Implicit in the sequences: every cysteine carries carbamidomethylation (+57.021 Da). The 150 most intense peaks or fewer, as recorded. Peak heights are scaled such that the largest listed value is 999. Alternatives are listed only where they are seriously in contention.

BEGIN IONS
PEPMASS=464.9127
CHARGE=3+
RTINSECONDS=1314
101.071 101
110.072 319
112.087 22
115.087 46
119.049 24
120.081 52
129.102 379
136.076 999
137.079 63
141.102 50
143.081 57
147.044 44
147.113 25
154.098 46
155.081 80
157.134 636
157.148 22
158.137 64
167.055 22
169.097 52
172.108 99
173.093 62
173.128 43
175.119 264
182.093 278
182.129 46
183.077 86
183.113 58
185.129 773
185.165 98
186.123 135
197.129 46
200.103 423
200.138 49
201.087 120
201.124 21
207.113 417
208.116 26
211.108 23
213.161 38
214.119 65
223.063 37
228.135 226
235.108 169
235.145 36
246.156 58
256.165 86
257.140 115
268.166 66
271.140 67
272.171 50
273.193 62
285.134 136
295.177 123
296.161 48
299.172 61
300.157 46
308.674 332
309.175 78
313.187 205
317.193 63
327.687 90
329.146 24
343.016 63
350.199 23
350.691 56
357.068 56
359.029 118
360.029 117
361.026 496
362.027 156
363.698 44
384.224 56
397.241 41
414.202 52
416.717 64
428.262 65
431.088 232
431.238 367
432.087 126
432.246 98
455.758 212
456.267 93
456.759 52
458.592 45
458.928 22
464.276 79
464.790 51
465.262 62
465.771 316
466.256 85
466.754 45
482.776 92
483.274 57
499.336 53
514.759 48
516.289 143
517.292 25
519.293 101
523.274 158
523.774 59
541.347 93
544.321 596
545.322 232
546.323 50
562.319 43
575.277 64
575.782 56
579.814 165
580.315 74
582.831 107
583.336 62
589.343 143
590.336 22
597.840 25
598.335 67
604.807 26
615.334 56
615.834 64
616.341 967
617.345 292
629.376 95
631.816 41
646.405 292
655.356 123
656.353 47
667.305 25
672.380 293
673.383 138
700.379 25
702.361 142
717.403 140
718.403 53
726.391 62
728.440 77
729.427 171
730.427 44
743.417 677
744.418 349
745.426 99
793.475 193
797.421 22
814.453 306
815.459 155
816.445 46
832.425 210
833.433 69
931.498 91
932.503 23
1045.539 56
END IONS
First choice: YALNVDQGQTRK - near certain
Mods: none; Molecular formula: C59H97N19O20; Mass error: +0.4 ppm; Taxon: Frankia alni; Observed mass: 1391.716 Da
Peak identities: y1 +K = 147.113 | y5 = 589.343 | y5²⁺ = 295.177 | y6 +Q = 717.403 | y7 +D = 832.425 | y7²⁺ = 416.717 | y8 +V = 931.498 | y9 +N = 1045.539 | y9²⁺ = 523.274 | y10²⁺ +L = 579.814 | y11²⁺ +A = 615.334 | b2 +YA = 235.108 | y1-H2O = 129.102 | y6-NH3 = 700.379 | y6-H2O²⁺ = 350.199 | y6-NH3²⁺ = 350.691 | y9-NH3²⁺ = 514.759 | a2 = 207.113 | immonium Q = 101.071 | immonium R-NH3 = 112.087 | immonium Y = 136.076 | immonium Y isotope = 137.079 | a2 isotope = 208.116 | y9²⁺ isotope = 523.774 | y10²⁺ isotope = 580.315 | y11²⁺ isotope = 615.834 | y6 isotope = 718.403 | y7 isotope = 833.433 | y8 isotope = 932.503
Probable second peptide in the scan: LAAQINAAR, charge 2, m/z 464.27; its peaks: y1 = 175.119 | b2 = 185.129 | y2 = 246.156 | b3 = 256.165 | y3 = 317.193 | b4 = 384.224 | y4 = 431.238 | y5 = 544.321 | y6 = 672.380 | y7 = 743.417 | y8 = 814.453

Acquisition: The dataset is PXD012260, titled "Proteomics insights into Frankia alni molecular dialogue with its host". The sample was obtained from Frankia alni ACN14a. The sample: strain: ACN14a. Digestion: trypsin. The instrument in this experiment was Q Exactive.